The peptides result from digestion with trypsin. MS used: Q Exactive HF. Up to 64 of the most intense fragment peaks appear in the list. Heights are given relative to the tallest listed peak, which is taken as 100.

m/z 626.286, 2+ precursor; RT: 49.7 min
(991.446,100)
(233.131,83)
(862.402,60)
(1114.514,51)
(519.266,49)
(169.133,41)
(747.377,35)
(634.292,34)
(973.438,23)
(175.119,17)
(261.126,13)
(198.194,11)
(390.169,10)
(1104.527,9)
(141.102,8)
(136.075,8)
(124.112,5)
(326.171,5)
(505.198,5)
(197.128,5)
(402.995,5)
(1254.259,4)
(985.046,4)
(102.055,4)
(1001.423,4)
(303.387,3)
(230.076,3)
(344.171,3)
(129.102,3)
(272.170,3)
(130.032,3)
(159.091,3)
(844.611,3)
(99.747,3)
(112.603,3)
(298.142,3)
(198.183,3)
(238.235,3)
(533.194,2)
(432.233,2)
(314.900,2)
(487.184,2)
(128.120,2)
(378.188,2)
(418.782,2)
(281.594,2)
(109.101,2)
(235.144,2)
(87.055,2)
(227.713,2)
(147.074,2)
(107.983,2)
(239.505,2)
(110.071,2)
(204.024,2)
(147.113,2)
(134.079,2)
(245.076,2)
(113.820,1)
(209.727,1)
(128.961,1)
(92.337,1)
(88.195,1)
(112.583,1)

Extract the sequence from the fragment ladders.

The precursor at m/z 626.286 with charge 2+ has a neutral mass of 1250.557 Da.

y series, read from the C-terminus, starting from water plus a proton (19.018):
y1 175.119: +156.101 = R
y3 432.233: +257.114 = a gap that fits A + W, or E + Q (order open)
y4 519.266: +87.033 = S
y5 634.292: +115.026 = D
y6 747.377: +113.085 = L/I
y7 862.402: +115.025 = D
y8 991.446: +129.044 = E
y9 1104.527: +113.081 = L/I
Step from the last y ion to MH+: 147.04 = M(+15.99)

Series: b; read from: N-terminus; start: a proton (1.007):
b2 261.126: +260.119 = a gap that fits L/I + M(+15.99), or P + Y (order open)
b3 390.169: +129.043 = E
b4 505.198: +115.029 = D

From these steps alone: M(+15.99)LEDLDS<257.114>R. L stands for leucine or isoleucine, which have the same mass.

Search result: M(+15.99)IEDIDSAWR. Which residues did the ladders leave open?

- AW: calculated 257.116, observed 257.114
The peptide's calculated mass is 1250.560 Da.

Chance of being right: 0.99
Fragment annotation:
imm E 102.055
imm W 159.091
y1+ 175.119
b2-CH4SO+ 197.128
a2+ 233.131
internal ED 245.076
b2+ 261.126
b3-CH4SO+ 326.171
y2-NH3+ 344.171
b3+ 390.169
y3+ 432.233
b4-H2O+ 487.184
b4+ 505.198
y4+ 519.266
y5+ 634.292
y6+ 747.377
y7+ 862.402
y8-H2O+ 973.438
y8+ 991.446
y9+ 1104.527